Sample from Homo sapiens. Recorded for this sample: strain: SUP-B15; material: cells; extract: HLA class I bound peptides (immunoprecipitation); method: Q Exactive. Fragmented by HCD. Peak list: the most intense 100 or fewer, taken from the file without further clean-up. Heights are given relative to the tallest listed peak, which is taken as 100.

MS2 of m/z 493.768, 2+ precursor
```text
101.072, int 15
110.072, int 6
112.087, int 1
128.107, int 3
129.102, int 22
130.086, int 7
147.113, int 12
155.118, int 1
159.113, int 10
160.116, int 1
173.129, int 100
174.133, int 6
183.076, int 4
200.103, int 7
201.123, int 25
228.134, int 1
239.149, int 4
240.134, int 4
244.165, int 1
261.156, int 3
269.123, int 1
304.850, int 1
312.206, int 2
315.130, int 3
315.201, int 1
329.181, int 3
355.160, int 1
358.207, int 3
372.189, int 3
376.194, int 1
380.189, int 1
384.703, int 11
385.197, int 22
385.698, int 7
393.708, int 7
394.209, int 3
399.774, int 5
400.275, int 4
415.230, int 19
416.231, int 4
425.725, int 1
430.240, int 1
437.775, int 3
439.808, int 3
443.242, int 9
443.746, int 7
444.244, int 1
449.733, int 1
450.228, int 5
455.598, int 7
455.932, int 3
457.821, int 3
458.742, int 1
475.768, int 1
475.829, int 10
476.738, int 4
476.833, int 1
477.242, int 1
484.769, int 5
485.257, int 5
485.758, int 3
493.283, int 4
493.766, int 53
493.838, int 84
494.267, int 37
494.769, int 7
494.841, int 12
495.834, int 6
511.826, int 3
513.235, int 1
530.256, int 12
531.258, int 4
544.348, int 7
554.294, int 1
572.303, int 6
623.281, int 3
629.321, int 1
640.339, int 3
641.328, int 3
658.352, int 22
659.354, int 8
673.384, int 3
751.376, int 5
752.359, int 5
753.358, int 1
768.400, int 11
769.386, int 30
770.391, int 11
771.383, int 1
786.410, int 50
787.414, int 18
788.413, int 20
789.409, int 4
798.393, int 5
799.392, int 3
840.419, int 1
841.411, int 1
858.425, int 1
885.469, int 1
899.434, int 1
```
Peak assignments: immonium Q 101.072, y1-H2O 129.102, y1-NH3 130.086, y1 147.113, a2 173.129, a2 iso1 174.133, b2 201.123, VQ internal 228.134, y2 261.156, GPN internal 269.123, b3 329.181, y3 358.207, QKD internal 372.189, y7-H2O²⁺ 384.703, y7-NH3²⁺ 385.197, y7-NH3²⁺ iso1 385.698, y7²⁺ 393.708, y7²⁺ iso1 394.209, y4 415.230, y4 iso1 416.231, y8²⁺ 443.242, y8²⁺ iso1 443.746, y8²⁺ iso2 444.244, precursor-NH3²⁺ 485.257, precursor-NH3²⁺ iso1 485.758, precursor²⁺ 493.766, precursor²⁺ iso1 494.267, precursor²⁺ iso2 494.769, y5-NH3 513.235, y5 530.256, y5 iso1 531.258, b5-H2O 554.294, b5 572.303, b6 629.321, y6-H2O 640.339, y6-NH3 641.328, y6 658.352, y6 iso1 659.354, y7-H2O 768.400, y7-NH3 769.386, y7-NH3 iso1 770.391, y7 786.410, y7 iso1 787.414, b8 840.419, y8 885.469
Possible identities: {"TVQKDGPNK": "99%"}
Elemental formula: C41H71N13O15 | Monoisotopic mass: 985.5193 Da | Cleavages seen: 8 of 8